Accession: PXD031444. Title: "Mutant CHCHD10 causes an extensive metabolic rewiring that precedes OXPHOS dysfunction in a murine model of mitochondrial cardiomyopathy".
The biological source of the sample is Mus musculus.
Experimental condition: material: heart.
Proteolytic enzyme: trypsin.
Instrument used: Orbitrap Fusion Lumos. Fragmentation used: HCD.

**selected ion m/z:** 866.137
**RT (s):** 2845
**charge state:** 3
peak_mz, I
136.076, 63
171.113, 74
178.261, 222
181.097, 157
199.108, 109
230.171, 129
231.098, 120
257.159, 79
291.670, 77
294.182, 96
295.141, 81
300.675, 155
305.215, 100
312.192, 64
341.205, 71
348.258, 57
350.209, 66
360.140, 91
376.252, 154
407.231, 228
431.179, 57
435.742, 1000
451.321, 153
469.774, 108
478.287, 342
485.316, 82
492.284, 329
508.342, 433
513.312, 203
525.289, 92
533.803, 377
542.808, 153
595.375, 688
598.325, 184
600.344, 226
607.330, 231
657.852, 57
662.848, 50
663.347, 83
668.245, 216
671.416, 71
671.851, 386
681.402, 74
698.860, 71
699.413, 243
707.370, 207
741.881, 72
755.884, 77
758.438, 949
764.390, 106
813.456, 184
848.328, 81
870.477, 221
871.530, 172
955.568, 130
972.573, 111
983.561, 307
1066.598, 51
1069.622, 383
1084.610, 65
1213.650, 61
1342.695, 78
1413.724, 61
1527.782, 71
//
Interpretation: (tmtpro)-AHSVNGITEEANPTIYSGK(tmtpro)
Chance of being right: 99%
Runners-up: nothing close
Mods: a TMTpro tag on the N-terminus and a TMTpro tag on K19
Monoisotopic mass: 2595.3790 Da
From protein: Cold shock domain-containing protein E1 (Csde1, Q91W50)
Position in protein: 582-600
Organism: Mus musculus
Measured neutral mass: 2595.389 Da
Order not shown by the fragments: none
Identified fragments:
- b6^2, 435.742
- y4, 758.438
- y3, 595.375
- y2, 508.342
- b10^2, 671.851
- y7, 1069.622
- b8-H2O^2, 533.803
- b7^2, 492.284
- b7, 983.561
- b4, 699.413
- b9^2, 607.330
- b5^2, 407.231
- b3, 600.344
- b6, 870.477
- b11^2, 707.370
- b2, 513.312
- b5, 813.456
- b9-H2O^2, 598.325
- y5, 871.530
- internal-PT-H2O, 181.097
- b3^2, 300.675
- b1, 376.252
- y1, 451.321
- b8^2, 542.808
- a7, 955.568
- internal-TE, 231.098
- y6, 972.573
- internal-PT, 199.108
- b12^2, 764.390
- tag ion, 305.215
- internal-PTI-H2O, 294.182
- internal-TEE, 360.140
- a2, 485.316
- b2^2, 257.159
- b10, 1342.695
- b3-H2O^2, 291.670
- b12-NH3^2, 755.884
- b4-H2O, 681.402
- internal-GI, 171.113
- b12, 1527.782
- a4, 671.416
- b4-H2O^2, 341.205
- b11-NH3^2, 698.860
- b4^2, 350.209
- b8, 1084.610
- internal-PTI, 312.192
- imm. Y, 136.076
- b9, 1213.650
- b11, 1413.724
- a1, 348.258
- internal-TEEA, 431.179
- b8-H2O, 1066.598
- b10-H2O^2, 662.848